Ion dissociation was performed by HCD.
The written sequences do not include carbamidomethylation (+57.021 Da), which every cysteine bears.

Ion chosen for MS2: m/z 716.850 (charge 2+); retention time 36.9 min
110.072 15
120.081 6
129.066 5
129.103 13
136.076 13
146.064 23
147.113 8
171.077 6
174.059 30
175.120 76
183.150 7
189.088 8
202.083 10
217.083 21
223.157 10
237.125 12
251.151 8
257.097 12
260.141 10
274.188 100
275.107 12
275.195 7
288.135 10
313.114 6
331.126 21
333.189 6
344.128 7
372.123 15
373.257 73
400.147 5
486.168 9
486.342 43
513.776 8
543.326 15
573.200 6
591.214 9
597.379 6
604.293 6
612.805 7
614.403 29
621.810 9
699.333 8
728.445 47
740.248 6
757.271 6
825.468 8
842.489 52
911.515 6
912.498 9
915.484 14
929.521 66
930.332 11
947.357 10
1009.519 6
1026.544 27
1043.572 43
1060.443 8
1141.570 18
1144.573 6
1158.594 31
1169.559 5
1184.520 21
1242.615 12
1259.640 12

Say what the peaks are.
m/z 146.064: a1+
m/z 174.059: b1+
m/z 175.120: y1+
m/z 189.088: TD-CO internal
m/z 202.083: NS internal
m/z 217.083: TD internal
m/z 257.097: b2-H2O+
m/z 274.188: y2+
m/z 275.107: b2+
m/z 313.114: TDN-H2O internal
m/z 331.126: TDN internal
m/z 372.123: b3-H2O+
m/z 373.257: y3+
m/z 486.168: b4-H2O+
m/z 486.342: y4+
m/z 513.776: y9-NH3++
m/z 573.200: b5-H2O+
m/z 591.214: b5+
m/z 597.379: y5-NH3+
m/z 614.403: y5+
m/z 621.810: y11-NH3++
m/z 728.445: y6+
m/z 825.468: y7-NH3+
m/z 842.489: y7+
m/z 911.515: y8-H2O+
m/z 912.498: y8-NH3+
m/z 929.521: y8+
m/z 930.332: b8-NH3+
m/z 947.357: b8+
m/z 1026.544: y9-NH3+
m/z 1043.572: y9+
m/z 1060.443: b9+
m/z 1141.570: y10-NH3+
m/z 1158.594: y10+
m/z 1242.615: y11-NH3+
m/z 1259.640: y11+

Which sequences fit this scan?
(+42.01)-MTDNSNNQLVVR [firm, 99%]

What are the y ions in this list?
y1, y2, y3, y4, y5, y6, y7, y8, y9, y10 and y11.

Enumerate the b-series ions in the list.
b1, b2, b5, b8 and b9.

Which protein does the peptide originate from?
Rho guanine nucleotide exchange factor 7 (ARHGEF7, Q14155), residues 179 to 190.

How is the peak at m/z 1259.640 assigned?
The ion at m/z 1259.640 is y11+, corresponding to the last 11 residues (TDNSNNQLVVR), charge 1+.